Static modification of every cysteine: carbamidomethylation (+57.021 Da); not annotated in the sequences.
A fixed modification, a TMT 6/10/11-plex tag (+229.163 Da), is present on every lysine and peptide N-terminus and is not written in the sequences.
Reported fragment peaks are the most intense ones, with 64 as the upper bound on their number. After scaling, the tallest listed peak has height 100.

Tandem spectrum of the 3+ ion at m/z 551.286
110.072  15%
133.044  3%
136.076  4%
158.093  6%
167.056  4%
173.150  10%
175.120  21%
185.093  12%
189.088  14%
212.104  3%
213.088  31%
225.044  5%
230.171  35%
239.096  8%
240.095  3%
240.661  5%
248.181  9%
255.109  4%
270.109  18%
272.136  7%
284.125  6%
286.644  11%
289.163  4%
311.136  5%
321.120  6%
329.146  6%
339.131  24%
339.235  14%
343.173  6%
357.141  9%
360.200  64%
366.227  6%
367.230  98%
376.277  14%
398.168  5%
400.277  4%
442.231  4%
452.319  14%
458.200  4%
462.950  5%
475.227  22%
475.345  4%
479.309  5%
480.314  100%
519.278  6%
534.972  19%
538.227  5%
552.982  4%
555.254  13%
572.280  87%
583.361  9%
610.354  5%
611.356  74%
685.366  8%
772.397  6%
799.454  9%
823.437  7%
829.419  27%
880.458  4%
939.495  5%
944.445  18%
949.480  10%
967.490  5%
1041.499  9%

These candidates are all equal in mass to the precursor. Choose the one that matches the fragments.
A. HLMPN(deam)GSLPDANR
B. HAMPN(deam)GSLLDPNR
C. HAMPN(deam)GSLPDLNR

It is A, HLMPN(deam)GSLPDANR. A count of matched b and y ions gives 18 for A, 3 for B and 3 for C.

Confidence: secure
Ions assigned: imm. H 110.07; y(1)-NH3 158.09; y(1) 175.12; internal-PN(deam)-CO 185.09; internal-PN(deam) 213.09; whole tag 230.17; b(2)²⁺ 240.66; internal-PN(deam)G 270.11; y(2)-NH3 272.14; internal-PDA 284.13; y(5)²⁺ 286.64; y(2) 289.16; a(1) 339.24; internal-PN(deam)GS 357.14; y(3) 360.20; b(1) 367.23; internal-PDAN 398.17; a(2) 452.32; y(4)-NH3 458.20; y(4) 475.23; b(2) 480.31; y(5)-NH3 555.25; y(5) 572.28; a(3) 583.36; b(3) 611.36; y(6) 685.37; y(7) 772.40; b(5) 823.44; y(8) 829.42; b(6) 880.46; a(7) 939.50; y(9) 944.45; b(7)-H2O 949.48; b(7) 967.49; y(10) 1041.50